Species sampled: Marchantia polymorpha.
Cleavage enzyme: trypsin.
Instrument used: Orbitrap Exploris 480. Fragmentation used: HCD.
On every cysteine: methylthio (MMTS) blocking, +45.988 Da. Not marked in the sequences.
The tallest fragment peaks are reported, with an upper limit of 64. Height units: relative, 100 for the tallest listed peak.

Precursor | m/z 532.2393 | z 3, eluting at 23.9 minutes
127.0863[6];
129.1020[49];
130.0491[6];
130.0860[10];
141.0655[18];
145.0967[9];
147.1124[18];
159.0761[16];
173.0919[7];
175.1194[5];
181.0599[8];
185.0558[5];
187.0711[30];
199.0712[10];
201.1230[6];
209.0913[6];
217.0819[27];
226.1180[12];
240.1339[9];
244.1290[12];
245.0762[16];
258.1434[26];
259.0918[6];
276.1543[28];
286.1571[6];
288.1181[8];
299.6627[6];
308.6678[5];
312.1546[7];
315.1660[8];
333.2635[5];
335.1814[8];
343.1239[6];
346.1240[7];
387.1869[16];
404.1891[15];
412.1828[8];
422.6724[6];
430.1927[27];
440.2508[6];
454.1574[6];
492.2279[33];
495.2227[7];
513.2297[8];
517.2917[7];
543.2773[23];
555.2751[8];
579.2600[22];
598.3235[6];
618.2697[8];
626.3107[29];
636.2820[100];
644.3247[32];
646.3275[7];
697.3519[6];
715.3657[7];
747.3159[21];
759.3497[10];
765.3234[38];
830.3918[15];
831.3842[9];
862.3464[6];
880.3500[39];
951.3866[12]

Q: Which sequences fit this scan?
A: ADKDLTADEGSSEEK (99%)

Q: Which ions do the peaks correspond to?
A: 129.1020 -> y1-H2O, 130.0860 -> y1-NH3, 145.0967 -> int. TA-CO, 147.1124 -> y1, 159.0761 -> a2, 173.0919 -> int. TA, 187.0711 -> b2, 199.0712 -> int. SE-H2O, 217.0819 -> int. SE, 244.1290 -> int. DK, 245.0762 -> int. DE, 258.1434 -> y2-H2O, 259.0918 -> int. EE, 276.1543 -> y2, 288.1181 -> int. TAD, 315.1660 -> b3, 346.1240 -> int. SEE, 387.1869 -> y3-H2O, 412.1828 -> b4-H2O, 430.1927 -> b4, 492.2279 -> y4, 543.2773 -> b5, 579.2600 -> y5, 618.2697 -> y6-H2O, 626.3107 -> b6-H2O, 636.2820 -> y6, 644.3247 -> b6, 697.3519 -> b7-H2O, 715.3657 -> b7, 747.3159 -> y7-H2O, 765.3234 -> y7, 830.3918 -> b8, 862.3464 -> y8-H2O, 880.3500 -> y8, 951.3866 -> y9

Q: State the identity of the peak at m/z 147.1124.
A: m/z 147.1124 is labelled y1, which refers to the last residue (K), charge 1+.

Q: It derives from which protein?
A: Uncharacterized protein (MARPO_0081s0068, A0A2R6WKH0), residues 2158 to 2172.